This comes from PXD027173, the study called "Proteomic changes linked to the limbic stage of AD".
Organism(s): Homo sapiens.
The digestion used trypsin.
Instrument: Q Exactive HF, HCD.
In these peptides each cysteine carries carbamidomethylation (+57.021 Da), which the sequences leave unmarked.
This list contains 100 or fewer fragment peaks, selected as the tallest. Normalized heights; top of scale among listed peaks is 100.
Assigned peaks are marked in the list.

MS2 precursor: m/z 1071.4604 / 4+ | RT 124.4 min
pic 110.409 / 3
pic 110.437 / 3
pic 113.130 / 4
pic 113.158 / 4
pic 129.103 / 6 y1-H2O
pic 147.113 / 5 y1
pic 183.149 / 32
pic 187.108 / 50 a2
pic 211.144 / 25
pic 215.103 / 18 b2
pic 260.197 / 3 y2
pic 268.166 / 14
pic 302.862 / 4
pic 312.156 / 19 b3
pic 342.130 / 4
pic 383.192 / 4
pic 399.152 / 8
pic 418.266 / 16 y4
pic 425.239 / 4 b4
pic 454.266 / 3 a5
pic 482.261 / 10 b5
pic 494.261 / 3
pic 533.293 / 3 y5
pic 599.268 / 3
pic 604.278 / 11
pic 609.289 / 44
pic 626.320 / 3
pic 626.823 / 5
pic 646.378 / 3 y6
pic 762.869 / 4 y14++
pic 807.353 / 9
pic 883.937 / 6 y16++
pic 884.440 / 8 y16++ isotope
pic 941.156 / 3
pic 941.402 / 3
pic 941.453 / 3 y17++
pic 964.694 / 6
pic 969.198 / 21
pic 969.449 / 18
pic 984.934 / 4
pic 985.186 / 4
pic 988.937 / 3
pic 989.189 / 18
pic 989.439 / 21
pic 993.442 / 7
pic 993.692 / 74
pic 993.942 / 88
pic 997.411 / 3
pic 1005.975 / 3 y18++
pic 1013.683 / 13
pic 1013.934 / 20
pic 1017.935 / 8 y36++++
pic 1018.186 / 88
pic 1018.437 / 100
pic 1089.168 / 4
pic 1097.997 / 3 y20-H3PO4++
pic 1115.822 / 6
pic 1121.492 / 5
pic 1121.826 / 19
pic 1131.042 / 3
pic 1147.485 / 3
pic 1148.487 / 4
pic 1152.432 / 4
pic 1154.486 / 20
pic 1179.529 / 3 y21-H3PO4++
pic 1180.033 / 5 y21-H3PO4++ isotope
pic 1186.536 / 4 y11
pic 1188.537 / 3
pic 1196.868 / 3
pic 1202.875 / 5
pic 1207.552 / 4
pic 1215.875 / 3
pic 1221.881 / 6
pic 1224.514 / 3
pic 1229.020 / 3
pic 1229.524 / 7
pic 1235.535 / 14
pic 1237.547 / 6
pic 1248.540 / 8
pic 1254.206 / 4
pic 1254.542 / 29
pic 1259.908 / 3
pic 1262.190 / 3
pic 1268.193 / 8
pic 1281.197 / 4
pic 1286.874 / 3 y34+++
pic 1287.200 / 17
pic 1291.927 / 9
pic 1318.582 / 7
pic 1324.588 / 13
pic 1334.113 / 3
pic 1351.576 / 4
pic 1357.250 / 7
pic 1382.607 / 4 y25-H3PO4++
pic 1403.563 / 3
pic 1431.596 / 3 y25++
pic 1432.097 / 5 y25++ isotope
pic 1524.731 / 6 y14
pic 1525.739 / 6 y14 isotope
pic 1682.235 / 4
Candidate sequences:
1. DVPLGPEDPKEEDGSFDYS(ph)DEDNKPLQGSQTS(ph)LDGTIK [40%]
2. DVPLGPEDPKEEDGSFDYS(ph)DEDNKPLQGSQT(ph)SLDGTIK [20%]
3. DVPLGPEDPKEEDGSFDYS(ph)DEDNKPLQGS(ph)QTSLDGTIK [15%]
4. DVPLGPEDPKEEDGS(ph)FDYSDEDNKPLQGSQTS(ph)LDGTIK [5%]
Too few site-determining ions to place the modification firmly.
Measured neutral mass: 4281.812 Da